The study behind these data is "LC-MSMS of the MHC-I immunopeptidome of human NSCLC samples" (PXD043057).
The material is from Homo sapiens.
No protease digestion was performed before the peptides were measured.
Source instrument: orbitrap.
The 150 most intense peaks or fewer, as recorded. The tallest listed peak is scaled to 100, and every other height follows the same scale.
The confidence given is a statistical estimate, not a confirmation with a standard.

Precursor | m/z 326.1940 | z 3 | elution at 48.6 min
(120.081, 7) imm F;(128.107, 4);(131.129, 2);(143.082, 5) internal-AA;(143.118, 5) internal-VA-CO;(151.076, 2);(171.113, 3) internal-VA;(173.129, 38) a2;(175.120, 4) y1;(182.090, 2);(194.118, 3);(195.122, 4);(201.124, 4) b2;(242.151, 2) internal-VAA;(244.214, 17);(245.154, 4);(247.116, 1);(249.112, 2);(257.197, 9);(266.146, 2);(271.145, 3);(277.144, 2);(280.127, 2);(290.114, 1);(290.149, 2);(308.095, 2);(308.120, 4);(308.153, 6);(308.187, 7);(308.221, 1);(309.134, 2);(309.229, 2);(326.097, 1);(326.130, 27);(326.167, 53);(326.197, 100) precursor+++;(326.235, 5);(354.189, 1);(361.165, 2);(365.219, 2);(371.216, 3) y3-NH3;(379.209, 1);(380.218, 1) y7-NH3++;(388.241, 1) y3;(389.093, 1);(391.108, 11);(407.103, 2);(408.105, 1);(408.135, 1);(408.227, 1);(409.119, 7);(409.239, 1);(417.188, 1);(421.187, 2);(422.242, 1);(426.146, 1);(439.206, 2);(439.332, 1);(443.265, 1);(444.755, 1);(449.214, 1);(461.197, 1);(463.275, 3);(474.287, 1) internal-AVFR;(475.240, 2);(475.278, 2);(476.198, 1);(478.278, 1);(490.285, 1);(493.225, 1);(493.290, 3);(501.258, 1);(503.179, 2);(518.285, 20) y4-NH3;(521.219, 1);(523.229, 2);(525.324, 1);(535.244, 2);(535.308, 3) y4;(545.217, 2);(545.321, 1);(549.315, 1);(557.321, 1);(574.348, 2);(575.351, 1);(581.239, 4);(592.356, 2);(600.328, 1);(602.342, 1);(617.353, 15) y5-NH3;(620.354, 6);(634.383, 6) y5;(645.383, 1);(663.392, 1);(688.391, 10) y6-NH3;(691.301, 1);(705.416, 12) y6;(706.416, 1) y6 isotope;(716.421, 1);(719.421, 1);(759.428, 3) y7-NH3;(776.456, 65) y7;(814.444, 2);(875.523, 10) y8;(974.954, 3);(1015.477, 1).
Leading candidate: TVAAVFRGR
P(correct): 99%
Lower-ranked matches: none found
Calculated monoisotopic mass: 975.5614 Da | Error: -1.3 ppm | Bonds covered: 7 of 8 | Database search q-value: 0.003 | Precursor neutral mass: 975.560 Da | Order not shown by the fragments: R7-G8